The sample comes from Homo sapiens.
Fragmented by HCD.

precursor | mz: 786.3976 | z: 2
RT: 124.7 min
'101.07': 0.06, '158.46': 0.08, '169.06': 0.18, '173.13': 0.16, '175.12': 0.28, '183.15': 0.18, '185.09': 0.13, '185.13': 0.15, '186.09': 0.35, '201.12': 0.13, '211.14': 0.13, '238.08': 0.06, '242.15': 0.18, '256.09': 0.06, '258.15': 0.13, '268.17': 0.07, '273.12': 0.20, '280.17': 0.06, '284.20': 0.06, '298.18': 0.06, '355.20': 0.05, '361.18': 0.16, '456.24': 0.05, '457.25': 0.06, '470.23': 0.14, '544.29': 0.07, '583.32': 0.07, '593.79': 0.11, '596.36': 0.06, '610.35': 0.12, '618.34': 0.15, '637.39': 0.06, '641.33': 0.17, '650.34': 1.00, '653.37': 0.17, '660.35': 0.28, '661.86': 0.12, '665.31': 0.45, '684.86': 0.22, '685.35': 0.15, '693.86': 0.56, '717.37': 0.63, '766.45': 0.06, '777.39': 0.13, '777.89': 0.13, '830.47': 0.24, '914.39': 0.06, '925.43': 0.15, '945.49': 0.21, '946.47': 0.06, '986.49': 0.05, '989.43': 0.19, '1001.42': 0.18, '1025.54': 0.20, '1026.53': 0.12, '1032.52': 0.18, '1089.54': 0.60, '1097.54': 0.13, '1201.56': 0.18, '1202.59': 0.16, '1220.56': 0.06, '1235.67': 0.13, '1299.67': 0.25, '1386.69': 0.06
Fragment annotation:
650.34	y12^2
717.37	y6
1089.54	y10
693.86	y13^2
186.09	b2
175.12	y1
660.35	y5
1299.67	y12
830.47	y7
684.86	y13-H2O^2
945.49	y8
1025.54	y10-CH4SO
273.12	b3
1032.52	y9
169.06	b2-NH3
183.15	internal PL-CO
653.37	y6-CH4SO
641.33	y12-H2O^2
618.34	y12-CH4SO^2
685.35	y13-NH3^2
470.23	internal PLGSD
211.14	internal PL
1235.67	y12-CH4SO
258.15	internal LGS
777.89	parent-NH3^2
777.39	parent-H2O^2
185.09	internal SP
661.86	y13-CH4SO^2
583.32	internal PLGSDL
268.17	internal PLG
1386.69	y13
101.07	imm Q
766.45	y7-CH4SO
280.17	internal SPL-H2O
256.09	b3-NH3
596.36	y5-CH4SO
298.18	internal SPL
355.20	internal SPLG
Call: GQSPLGSDLGPQM[+15.9949]LR
Reliability: 99%
Chemical formula: C65H110N20O23S; Precursor error: +2.1 ppm; Backbone bonds with an ion: 9 of 14; Organism: Homo sapiens